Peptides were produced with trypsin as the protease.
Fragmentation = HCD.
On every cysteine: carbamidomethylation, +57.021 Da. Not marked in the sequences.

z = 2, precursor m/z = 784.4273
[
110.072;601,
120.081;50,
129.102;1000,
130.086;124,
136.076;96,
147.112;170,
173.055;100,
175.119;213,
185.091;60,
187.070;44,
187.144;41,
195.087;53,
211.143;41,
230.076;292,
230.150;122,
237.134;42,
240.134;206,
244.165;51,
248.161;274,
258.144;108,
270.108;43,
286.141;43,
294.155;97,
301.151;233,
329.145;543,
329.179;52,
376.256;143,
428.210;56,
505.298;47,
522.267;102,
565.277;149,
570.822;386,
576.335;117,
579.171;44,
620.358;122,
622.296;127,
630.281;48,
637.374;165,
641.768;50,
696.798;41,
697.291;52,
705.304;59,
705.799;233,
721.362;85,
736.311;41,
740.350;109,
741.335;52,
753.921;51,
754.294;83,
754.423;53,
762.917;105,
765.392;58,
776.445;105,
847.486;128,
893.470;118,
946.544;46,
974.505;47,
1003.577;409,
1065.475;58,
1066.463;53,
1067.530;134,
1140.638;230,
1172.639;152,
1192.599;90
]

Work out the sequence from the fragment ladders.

The precursor appears at m/z 784.4273 with charge 2+; its neutral mass is 1566.840 Da.

The y-ion series, read from the C-terminus, with a start of 19.018 (water plus a proton):
y1 147.112: +128.094 = K
y2 248.161: +101.049 = T
y3 376.256: +128.095 = K
y4 505.298: +129.042 = E
y5 576.335: +71.037 = A
y7 776.445: +200.110 = a gap (could be L/I + S, or T + V, in either order)
y8 847.486: +71.041 = A
y9 946.544: +99.058 = V
y10 1003.577: +57.033 = G
y11 1140.638: +137.061 = H
From the final y ion to the full peptide (MH+): 427.21 = residues left unassigned

We read the b series from the N-terminus, starting from a proton (1.007):
b(n) 173.055: +172.048 = a gap (could be D + G, in either order)
b(n) 230.076: +57.021 = G
b(n) 329.145: +99.069 = V
b(n) 428.210: +99.065 = V
b(n) 565.277: +137.067 = H
b(n) 622.296: +57.019 = G
b(n) 721.362: +99.066 = V
b(n) 1192.599: +471.237 = residues left unassigned
Difference between MH+ less water and the last b ion: 357.24 = residues left unassigned

What the steps support is [172.048 Da]GVVHGVA[200.110 Da]AEKTK; they leave the rest open.

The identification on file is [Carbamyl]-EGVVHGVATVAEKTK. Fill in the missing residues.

172.048 Da is [Carbamyl]-E, whose residues add up to 172.048.
200.110 Da is TV, whose residues add up to 200.116.
Calculated mass 1566.837 Da; observed 1566.840 Da.

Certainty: confident
Fragment matches: [(110.072, "immonium H"), (129.102, "y1-H2O"), (130.086, "y1-NH3"), (147.112, "y1"), (173.055, "b1"), (195.087, "HG internal"), (230.076, "b2"), (230.150, "y2-H2O"), (237.134, "VH internal"), (240.134, "EK-H2O internal"), (248.161, "y2"), (258.144, "EK internal"), (294.155, "VHG internal"), (301.151, "a3"), (329.145, "b3"), (329.179, "AEK internal"), (376.256, "y3"), (428.210, "b4"), (505.298, "y4"), (565.277, "b5"), (570.822, "y11^2+"), (576.335, "y5"), (620.358, "y12^2+"), (622.296, "b6"), (721.362, "b7"), (776.445, "y7"), (847.486, "y8"), (946.544, "y9"), (974.505, "b10-H2O"), (1003.577, "y10"), (1140.638, "y11"), (1192.599, "b12")]